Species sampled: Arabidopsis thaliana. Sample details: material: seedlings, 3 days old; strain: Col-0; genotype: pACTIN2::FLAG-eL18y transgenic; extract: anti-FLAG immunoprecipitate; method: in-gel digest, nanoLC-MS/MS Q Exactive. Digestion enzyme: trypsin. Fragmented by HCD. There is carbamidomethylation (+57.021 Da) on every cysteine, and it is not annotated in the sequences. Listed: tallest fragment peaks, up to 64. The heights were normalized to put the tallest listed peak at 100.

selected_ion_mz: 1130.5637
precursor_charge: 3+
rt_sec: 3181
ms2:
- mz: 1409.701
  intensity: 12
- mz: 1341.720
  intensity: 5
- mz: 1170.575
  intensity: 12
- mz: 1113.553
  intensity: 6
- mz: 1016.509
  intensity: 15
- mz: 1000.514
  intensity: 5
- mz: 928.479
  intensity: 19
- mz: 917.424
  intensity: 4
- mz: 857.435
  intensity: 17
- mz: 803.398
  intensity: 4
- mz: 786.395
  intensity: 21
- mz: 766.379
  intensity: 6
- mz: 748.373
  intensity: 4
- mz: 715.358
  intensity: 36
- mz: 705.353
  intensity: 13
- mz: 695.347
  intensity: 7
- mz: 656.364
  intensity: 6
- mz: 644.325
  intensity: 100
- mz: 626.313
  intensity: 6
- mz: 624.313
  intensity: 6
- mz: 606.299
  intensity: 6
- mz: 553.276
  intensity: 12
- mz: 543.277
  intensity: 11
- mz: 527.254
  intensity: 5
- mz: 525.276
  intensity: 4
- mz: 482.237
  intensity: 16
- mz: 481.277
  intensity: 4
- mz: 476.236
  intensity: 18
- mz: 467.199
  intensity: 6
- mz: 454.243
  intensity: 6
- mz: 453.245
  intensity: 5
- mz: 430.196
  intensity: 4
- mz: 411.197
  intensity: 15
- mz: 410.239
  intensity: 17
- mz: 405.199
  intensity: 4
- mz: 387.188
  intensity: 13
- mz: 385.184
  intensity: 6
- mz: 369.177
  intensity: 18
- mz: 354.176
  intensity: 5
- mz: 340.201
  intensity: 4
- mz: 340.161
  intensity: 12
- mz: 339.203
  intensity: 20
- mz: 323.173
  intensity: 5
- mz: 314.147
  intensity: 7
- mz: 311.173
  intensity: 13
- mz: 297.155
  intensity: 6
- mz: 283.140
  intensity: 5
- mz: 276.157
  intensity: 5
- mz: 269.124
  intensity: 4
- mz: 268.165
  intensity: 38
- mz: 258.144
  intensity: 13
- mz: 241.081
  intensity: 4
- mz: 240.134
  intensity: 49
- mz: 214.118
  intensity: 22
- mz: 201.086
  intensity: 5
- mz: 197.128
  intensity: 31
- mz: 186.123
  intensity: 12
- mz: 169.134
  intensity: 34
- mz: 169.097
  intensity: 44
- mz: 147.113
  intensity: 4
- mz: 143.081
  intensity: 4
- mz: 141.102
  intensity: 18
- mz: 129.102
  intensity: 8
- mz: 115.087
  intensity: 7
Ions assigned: 147.113 y1; 276.157 y2; 405.199 y3; 476.236 y4; 644.325 y6; 715.358 y7; 786.395 y8; 857.435 y9; 928.479 y10; 1113.553 y13; 1170.575 y14; 1409.701 y17; 705.353 y17(2+); 214.118 b2; 430.196 b4; 543.277 b5; 656.364 b6; 803.398 b7; 1016.509 b9; 129.102 y1-H2O; 258.144 y2-H2O; 387.188 y3-H2O; 626.313 y6-H2O; 385.184 y8-NH3(2+); 1000.514 y25-H2O(2+); 297.155 b3-H2O; 186.123 a2; 115.087 int(AA-CO); 141.102 int(AP-CO); 143.081 int(AA); 169.097 int(AP); 169.134 int(PV-CO); 197.128 int(PV); 201.086 int(AE); 240.134 int(AAP); 268.165 int(APV); 283.140 int(GGAP); 311.173 int(AAAP); 339.203 int(APVA); 354.176 int(PAAGG); 369.177 int(PAAE); 410.239 int(PVAAA); 411.197 int(PAAGGG); 481.277 int(PVAAAA)
Ranking:
1. NVTDLIM(ox)NVGAGGGGGAPVAAAAPAAGGGAAAAAPAAEEK, probability 90%
Formula: C142H233N43O51S
Mass error: +0.3 ppm
Intensity explained: 85%
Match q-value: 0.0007
Observed mass: 3388.669 Da
Order not shown by the fragments: N1-V2, T3-D4, N8-V9, G10-A23, P24-A26, G28-A30, P35-A36